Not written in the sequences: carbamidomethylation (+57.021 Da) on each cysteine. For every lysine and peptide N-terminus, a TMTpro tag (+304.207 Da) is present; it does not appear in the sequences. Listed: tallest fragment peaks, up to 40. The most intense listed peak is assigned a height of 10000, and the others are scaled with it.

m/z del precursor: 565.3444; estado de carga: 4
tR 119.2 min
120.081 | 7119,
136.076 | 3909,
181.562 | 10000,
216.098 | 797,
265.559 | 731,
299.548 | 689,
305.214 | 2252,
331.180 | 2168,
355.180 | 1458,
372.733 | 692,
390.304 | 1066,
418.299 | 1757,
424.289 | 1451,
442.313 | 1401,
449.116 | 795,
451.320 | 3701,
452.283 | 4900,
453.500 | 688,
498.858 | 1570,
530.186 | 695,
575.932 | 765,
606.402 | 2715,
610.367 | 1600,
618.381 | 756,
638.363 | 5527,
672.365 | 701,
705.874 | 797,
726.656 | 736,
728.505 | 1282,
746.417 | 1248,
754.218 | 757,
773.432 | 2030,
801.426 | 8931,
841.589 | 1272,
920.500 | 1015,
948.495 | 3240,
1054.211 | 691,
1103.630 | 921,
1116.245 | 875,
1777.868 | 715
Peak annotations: 451.320 (y1 +K); 442.313 (y2^2 +K); 498.858 (y3^2 +L); 606.402 (y5^2 +SQ); 452.283 (b1 +F); 638.363 (b2 +W); 801.426 (b3 +Y); 948.495 (b4 +F); 424.289 (a1); 610.367 (a2); 773.432 (a3); 920.500 (a4); 216.098 (internal SQ); 120.081 (imm(F)); 136.076 (imm(Y)); 305.214 (cleaved tag)
Assignment: FWYFVSQLKK (prob. 0.99)
Mods: only the fixed ones | Molecular formula: C93[13C]21H171N17[15N]6O23 | Monoisotopic mass: 2257.3445 Da | Share of listed intensity explained: 62% | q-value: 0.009 | From protein: Large ribosomal subunit protein eL20 (RPL18A, Q02543) | Order not shown by the fragments: S6-Q7

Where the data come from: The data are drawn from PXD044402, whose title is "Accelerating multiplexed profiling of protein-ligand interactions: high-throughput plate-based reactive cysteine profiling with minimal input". Origin (species): Homo sapiens. Protease used: trypsin. Fragmentation was carried out by HCD, with Orbitrap Eclipse as the instrument.